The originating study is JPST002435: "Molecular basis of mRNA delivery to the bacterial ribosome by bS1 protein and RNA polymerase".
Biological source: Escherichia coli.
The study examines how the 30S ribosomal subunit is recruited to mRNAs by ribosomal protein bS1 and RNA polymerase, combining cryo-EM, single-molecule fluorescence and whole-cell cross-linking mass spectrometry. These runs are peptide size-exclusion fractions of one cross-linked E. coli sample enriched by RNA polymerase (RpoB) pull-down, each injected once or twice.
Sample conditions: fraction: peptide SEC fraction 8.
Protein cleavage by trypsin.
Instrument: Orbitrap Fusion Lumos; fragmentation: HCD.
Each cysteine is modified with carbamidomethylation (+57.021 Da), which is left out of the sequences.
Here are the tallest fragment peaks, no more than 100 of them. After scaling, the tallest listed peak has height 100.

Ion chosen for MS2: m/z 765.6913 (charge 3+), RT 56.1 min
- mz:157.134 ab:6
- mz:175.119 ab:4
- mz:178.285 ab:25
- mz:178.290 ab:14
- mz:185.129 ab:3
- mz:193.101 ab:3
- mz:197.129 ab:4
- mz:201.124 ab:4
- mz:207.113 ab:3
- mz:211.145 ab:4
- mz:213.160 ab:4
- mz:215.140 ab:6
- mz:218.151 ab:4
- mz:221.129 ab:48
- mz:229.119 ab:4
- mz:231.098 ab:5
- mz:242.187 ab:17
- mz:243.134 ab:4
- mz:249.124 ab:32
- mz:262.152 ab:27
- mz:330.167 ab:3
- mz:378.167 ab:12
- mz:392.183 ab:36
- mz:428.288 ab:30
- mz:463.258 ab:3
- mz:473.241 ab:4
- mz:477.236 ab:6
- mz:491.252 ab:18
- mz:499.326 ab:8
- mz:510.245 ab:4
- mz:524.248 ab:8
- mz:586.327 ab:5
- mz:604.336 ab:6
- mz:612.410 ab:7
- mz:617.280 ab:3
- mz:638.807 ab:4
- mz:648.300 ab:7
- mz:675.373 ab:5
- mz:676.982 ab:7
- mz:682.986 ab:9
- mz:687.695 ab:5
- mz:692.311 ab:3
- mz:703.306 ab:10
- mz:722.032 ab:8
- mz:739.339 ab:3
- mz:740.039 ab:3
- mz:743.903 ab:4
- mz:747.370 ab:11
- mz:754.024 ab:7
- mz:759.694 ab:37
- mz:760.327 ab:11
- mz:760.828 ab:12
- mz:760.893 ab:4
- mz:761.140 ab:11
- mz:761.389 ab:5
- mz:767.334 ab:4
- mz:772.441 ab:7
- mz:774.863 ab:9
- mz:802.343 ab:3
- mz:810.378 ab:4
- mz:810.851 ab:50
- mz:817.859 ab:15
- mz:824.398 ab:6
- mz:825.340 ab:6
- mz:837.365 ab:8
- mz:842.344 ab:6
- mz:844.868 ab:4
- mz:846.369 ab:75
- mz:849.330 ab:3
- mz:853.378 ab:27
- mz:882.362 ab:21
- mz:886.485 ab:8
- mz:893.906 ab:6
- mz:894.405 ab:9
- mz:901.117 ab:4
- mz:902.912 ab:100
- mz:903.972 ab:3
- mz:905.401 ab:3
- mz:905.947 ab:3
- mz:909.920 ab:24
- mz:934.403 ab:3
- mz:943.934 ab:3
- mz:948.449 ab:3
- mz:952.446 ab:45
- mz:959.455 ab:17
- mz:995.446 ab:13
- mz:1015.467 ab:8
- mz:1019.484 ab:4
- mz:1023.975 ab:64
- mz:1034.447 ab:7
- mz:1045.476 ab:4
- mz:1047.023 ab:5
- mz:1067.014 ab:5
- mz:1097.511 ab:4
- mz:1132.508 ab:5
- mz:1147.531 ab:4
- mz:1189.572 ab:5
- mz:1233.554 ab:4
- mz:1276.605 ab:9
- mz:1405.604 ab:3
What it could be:
#1 TFE[+14.0157]VLATNGDTHLGGEDFDSR | highly likely
Calculated monoisotopic mass: 2294.0451 Da
Share of listed intensity explained: 63%
Bonds covered: 16 of 20
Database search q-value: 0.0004
Protein: Chaperone protein DnaK (dnaK, P0A6Z0)
Taxon: Escherichia coli
Matched peaks:
  157.13 LA-CO internal
  175.12 y1
  185.13 LA internal
  213.16 VL internal
  215.14 E[+14.0157]V-CO internal
  221.13 a2
  243.13 E[+14.0157]V internal
  249.12 b2
  262.15 y2
  392.18 b3
  463.26 a4
  473.24 b4-H2O
  491.25 b4
  524.25 y4
  586.33 b5-H2O
  604.34 b5
  617.28 y11^2
  675.37 b6
  682.99 y19^3
  703.31 y13^2
  759.69 parent-H2O^3
  760.33 y14^2
  760.83 y14^2 M+1
  802.34 y15-NH3^2
  810.85 y15^2
  825.34 y7
  837.37 y16-H2O^2
  846.37 y16^2
  882.36 y8
  893.91 y17-H2O^2
  894.41 y17-NH3^2
  902.91 y17^2
  943.93 y18-NH3^2
  952.45 y18^2
  995.45 y9
  1015.47 y19-NH3^2
  1023.98 y19^2
  1097.51 y20^2
  1132.51 y10
  1233.55 y11
  1405.60 y13